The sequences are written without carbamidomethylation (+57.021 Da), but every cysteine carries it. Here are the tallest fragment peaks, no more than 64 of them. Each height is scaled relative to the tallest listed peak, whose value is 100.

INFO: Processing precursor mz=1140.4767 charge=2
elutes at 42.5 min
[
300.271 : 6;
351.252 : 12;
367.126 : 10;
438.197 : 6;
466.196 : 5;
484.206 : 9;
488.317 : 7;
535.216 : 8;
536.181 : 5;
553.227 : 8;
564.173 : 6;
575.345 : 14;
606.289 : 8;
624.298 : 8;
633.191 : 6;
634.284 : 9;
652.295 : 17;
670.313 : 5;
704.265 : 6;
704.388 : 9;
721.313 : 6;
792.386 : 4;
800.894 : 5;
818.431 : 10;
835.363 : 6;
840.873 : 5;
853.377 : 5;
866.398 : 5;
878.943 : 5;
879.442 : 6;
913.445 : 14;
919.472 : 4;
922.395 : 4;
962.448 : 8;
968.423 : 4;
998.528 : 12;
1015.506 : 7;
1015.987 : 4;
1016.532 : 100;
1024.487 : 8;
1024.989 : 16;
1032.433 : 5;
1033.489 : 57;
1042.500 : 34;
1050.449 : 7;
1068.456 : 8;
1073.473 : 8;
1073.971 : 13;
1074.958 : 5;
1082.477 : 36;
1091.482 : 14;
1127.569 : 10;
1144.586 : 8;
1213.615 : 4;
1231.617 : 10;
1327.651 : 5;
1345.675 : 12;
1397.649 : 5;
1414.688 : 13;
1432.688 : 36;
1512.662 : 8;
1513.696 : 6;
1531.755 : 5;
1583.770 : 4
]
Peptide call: EES[Phospho]GVSVS[Phospho]NSQPTNESHSIK[Label:2H(4)] [0.50] or EES[Phospho]GVS[Phospho]VSNSQPTNESHSIK[Label:2H(4)] [0.35] or EES[Phospho]GVSVSNS[Phospho]QPTNESHSIK[Label:2H(4)] [0.15]
Organism: Homo sapiens
Neutral mass: 2278.939 Da
Assignments for the leading candidate:
351.252,y3
484.206,b5-H3PO4
488.317,y4
564.173,b5-H2O
575.345,y5
670.313,b7-H3PO4
704.388,y6
800.894,y15-H3PO4++
818.431,y7
840.873,y15-H2O++
878.943,y17-H3PO4++
879.442,y17-H3PO4++ isotope
919.472,y8
962.448,y18-H3PO4++
998.528,y9-H2O
1016.532,y9
1091.482,precursor-H3PO4++
1127.569,y10-NH3
1144.586,y10
1213.615,y11-H2O
1231.617,y11
1327.651,y12-H2O
1345.675,y12
1414.688,y13-H3PO4
1512.662,y13

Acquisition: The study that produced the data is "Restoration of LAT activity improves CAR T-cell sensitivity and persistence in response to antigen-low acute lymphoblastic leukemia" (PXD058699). The sample was sourced from Homo sapiens. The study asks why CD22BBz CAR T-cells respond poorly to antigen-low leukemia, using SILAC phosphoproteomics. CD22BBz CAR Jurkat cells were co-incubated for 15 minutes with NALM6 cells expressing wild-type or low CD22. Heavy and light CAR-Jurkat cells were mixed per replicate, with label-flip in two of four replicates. Experimental condition: strain: Jurkat (CD22BBz CAR clone) co-incubated with NALM6; material: cells; time: 15 min co-incubation; extract: phosphopeptides (TiO2 and Fe-NTA enrichment); fraction: high pH fraction 5. The peptides result from digestion with trypsin. Instrument = Q Exactive HF-X; fragmentation = HCD.